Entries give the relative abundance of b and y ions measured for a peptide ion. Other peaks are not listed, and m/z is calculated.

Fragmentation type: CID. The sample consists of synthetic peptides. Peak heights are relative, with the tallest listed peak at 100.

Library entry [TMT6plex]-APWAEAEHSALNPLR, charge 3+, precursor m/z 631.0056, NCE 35
770.452:100 [y7]
561.282:86 [b8^2]
604.799:79 [b9^2]
984.499:75 [b7]
683.420:62 [y6]
454.259:57 [y8^2]
753.881:54 [b12^2]
784.419:49 [b5]
612.383:43 [y5]
696.859:33 [b11^2]
907.511:31 [y8]
499.299:29 [y4]
618.820:24 [y11^2]
855.456:23 [b6]
655.377:22 [b4]
795.905:22 [y14^2]
554.299:21 [y10^2]
584.339:21 [b3]
385.256:20 [y3]
640.317:20 [b10^2]
858.949:20 [b14^2]
802.407:16 [b13^2]
518.780:13 [y9^2]
301.207:11 [b1]
1036.553:11 [y9]
1107.591:8 [y10]
654.339:4 [y12^2]
747.378:3 [y13^2]
306.695:2 [y5^2]
1307.670:2 [y12]
288.203:1 [y2]
398.260:1 [b2]
1236.633:1 [y11]

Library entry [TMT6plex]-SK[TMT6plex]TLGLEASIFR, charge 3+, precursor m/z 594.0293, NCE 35
673.408:100 [b9^2]
629.892:78 [b8^2]
473.310:76 [b5^2]
674.460:70 [b2]
444.800:61 [b4^2]
529.852:58 [b6^2]
892.489:55 [y8]
388.258:49 [b3^2]
803.484:42 [b11^2]
729.950:40 [b10^2]
775.508:30 [b3]
722.383:23 [y6]
732.443:22 [y11^2]
337.734:16 [b2^2]
835.467:11 [y7]
175.119:10 [y1]
522.303:10 [y4]
1005.573:10 [y9]
435.271:9 [y3]
1106.620:8 [y10]
317.202:5 [b1]
322.187:5 [y2]
418.237:4 [y7^2]
261.655:2 [y4^2]
553.814:2 [y10^2]
888.592:2 [b4]
945.613:2 [b5]
1058.697:2 [b6]
1345.809:2 [b9]

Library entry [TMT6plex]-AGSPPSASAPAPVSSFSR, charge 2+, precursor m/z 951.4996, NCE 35
1457.738:100 [y15]
729.373:72 [y15^2]
445.261:54 [b3]
779.405:37 [y7]
1105.564:37 [y11]
884.468:31 [b8]
1360.686:29 [y14]
1123.594:27 [b11]
1018.532:25 [y10]
1601.792:20 [y17]
797.435:19 [b7]
1176.601:16 [y12]
1263.633:15 [y13]
955.505:14 [b9]
358.229:13 [b2]
726.398:12 [b6]
301.207:9 [b1]
583.283:9 [y5]
1544.770:9 [y16]
1319.716:8 [b13]
850.442:6 [y8]
1727.880:5 [b17]
496.251:3 [y4]
680.846:3 [y14^2]
1052.557:3 [b10]
1406.748:3 [b14]
409.219:2 [y3]
542.314:2 [b4]
682.352:2 [y6]
772.889:2 [y16^2]
1493.780:2 [b15]
1640.848:1 [b16]

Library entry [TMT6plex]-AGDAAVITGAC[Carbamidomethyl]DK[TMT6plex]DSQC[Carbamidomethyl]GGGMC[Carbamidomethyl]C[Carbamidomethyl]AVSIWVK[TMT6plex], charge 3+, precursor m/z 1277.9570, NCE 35
902.469:100 [b14^2]
1251.112:81 [y18^2]
1331.646:67 [b12]
473.256:62 [b3]
1680.308:52 [y27^2]
1486.166:48 [b25^2]
661.423:43 [y3]
1241.082:43 [b21^2]
861.540:38 [y5]
714.398:33 [b6]
827.482:33 [b7]
1090.030:33 [b17^2]
1559.736:33 [y24^2]
615.330:29 [b5]
960.608:29 [y6]
1351.706:29 [y9]
1436.631:29 [b24^2]
1452.670:29 [y22^2]
1175.562:24 [b20^2]
1191.676:24 [y8]
1388.641:24 [y20^2]
1529.682:24 [b26^2]
1728.798:24 [b29^2]
376.276:19 [y1]
928.530:19 [b8]
1147.051:19 [b19^2]
1503.194:19 [y23^2]
1586.224:19 [b27^2]
475.344:14 [y2]
774.508:14 [y4]
1010.015:14 [b16^2]
1031.645:14 [y7]
1056.589:14 [b10]
1118.541:14 [b18^2]
1321.098:14 [b22^2]
1609.271:14 [y25^2]
1644.789:14 [y26^2]
1653.811:14 [y13]
1679.263:14 [b28^2]
1766.332:14 [y29^2]
1803.931:14 [b14]
544.293:10 [b4]
844.956:10 [b13^2]
945.985:10 [b15^2]
985.552:10 [b9]
1014.970:10 [y16^2]
1308.626:10 [y19^2]
1401.113:10 [b23^2]
1482.747:10 [y10]
1596.790:10 [y12]
1813.842:10 [y14]
907.425:5 [y14^2]
971.454:5 [y15^2]
1072.483:5 [y17^2]
1216.619:5 [b11]
1424.160:5 [y21^2]
1539.768:5 [y11]

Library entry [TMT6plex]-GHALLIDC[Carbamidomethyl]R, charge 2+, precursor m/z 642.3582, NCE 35
949.567:100 [b7]
335.150:87 [y2]
608.372:12 [b4]
721.456:10 [b5]
834.540:9 [b6]
495.288:7 [b3]
563.261:6 [y4]
860.466:5 [y7]
424.251:4 [b2]
555.302:4 [b8^2]
676.345:4 [y5]
789.429:4 [y6]
475.287:3 [b7^2]
287.192:2 [b1]
361.232:2 [b5^2]
450.177:2 [y3]
997.525:2 [y8]
1109.598:2 [b8]
304.690:1 [b4^2]

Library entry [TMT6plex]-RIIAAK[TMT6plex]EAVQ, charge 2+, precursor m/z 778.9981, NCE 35
705.964:100 [b9^2]
656.429:72 [b8^2]
620.911:50 [b7^2]
556.389:12 [b6^2]
612.439:10 [b3]
683.477:10 [b4]
1171.725:8 [y9]
754.514:6 [b5]
945.557:6 [y7]
874.520:5 [y6]
386.271:4 [b1]
803.482:3 [y5]
1058.641:3 [y8]
499.355:2 [b2]
1410.920:2 [b9]
586.366:1 [y9^2]
1311.851:1 [b8]

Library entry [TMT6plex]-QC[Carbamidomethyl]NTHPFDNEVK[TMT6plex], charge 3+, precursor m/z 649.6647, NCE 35
870.409:100 [b5]
539.293:54 [y7^2]
615.282:53 [b8^2]
475.344:49 [y2]
376.276:39 [y1]
718.430:38 [y4]
736.825:36 [b10^2]
833.457:34 [y5]
1077.578:33 [y7]
733.350:32 [b4]
604.387:20 [y3]
435.708:19 [b5^2]
557.769:19 [b7^2]
632.302:14 [b3]
786.359:14 [b11^2]
359.718:12 [y4^2]
672.304:12 [b9^2]
715.367:11 [y10^2]
980.525:11 [y6]
358.229:6 [b1]
607.822:5 [y8^2]
484.234:4 [b6^2]
518.259:4 [b2]
795.383:4 [y11^2]
658.346:3 [y9^2]
490.766:2 [y6^2]

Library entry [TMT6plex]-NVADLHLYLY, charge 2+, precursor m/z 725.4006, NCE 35
578.322:100 [b8^2]
634.864:88 [b9^2]
496.790:57 [b7^2]
440.248:36 [b6^2]
629.346:22 [b4]
742.430:11 [b5]
821.456:8 [y6]
879.489:8 [b6]
992.573:7 [b7]
571.313:4 [y4]
708.372:3 [y5]
458.229:1 [y3]

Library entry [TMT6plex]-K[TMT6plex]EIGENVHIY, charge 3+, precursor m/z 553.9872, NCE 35
614.869:100 [b7^2]
683.398:26 [b8^2]
565.335:19 [b6^2]
295.165:4 [y2]
432.224:3 [y3]
508.313:3 [b5^2]
358.739:2 [b2^2]
415.281:1 [b3^2]
739.940:1 [b9^2]

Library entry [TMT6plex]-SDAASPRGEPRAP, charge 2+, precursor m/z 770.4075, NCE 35
1100.553:100 [b9]
440.262:91 [y4]
554.797:61 [y11^2]
677.357:40 [b11^2]
432.229:20 [b2]
712.876:14 [b12^2]
1108.586:11 [y11]
661.335:8 [b5]
550.780:7 [b9^2]
343.209:6 [y3]
914.489:6 [b7]
626.326:5 [y6]
971.511:4 [b8]
503.266:3 [b3]
569.304:3 [y5]
574.303:3 [b4]
483.759:2 [y9^2]
612.310:2 [y12^2]
879.480:2 [y8]
966.512:2 [y9]
317.202:1 [b1]
1037.549:1 [y10]

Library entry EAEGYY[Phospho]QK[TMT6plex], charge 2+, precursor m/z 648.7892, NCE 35
747.364:100 [y3]
504.334:72 [y2]
548.749:67 [y6^2]
376.276:43 [y1]
484.228:41 [y5^2]
967.449:21 [y5]
455.717:16 [y4^2]
550.214:16 [b5]
910.427:10 [y4]
793.244:6 [b6]
921.303:6 [b7]
330.130:4 [b3]
584.268:4 [y7^2]
1096.491:1 [y6]

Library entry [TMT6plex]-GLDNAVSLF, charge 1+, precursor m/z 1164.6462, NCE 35
799.451:100 [b6]
999.567:74 [b8]
886.483:66 [b7]
700.383:59 [b5]
515.303:58 [b3]
629.346:27 [b4]
400.276:5 [b2]

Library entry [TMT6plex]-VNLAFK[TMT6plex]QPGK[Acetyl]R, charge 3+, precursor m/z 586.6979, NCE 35
715.427:100 [y10^2]
630.397:85 [b7^2]
792.487:76 [b10^2]
566.368:59 [b6^2]
499.299:40 [y4]
627.357:25 [y5]
707.435:25 [b9^2]
556.366:16 [b3]
658.406:16 [y9^2]
329.239:15 [b1]
443.282:14 [b2]
492.811:11 [y6^2]
601.864:10 [y8^2]
774.471:7 [b5]
175.119:5 [y1]
1131.729:5 [b6]
984.615:4 [y6]
402.246:3 [y3]
1259.788:3 [b7]
345.224:2 [y2]
1202.721:2 [y8]
1429.848:2 [y10]
678.924:1 [b8^2]

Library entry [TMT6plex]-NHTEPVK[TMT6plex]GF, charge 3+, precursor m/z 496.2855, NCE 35
388.747:100 [y5^2]
356.185:50 [b4^2]
776.487:44 [y5]
711.362:34 [b4]
481.272:20 [b2]
580.366:20 [y3]
291.664:11 [b3^2]
404.711:9 [b5^2]
454.245:8 [b6^2]
453.268:4 [y6^2]
582.320:4 [b3]
679.434:4 [y4]
241.140:3 [b2^2]
344.213:3 [b1]
166.086:2 [y1]
661.385:2 [b8^2]
905.529:2 [y6]
572.322:1 [y8^2]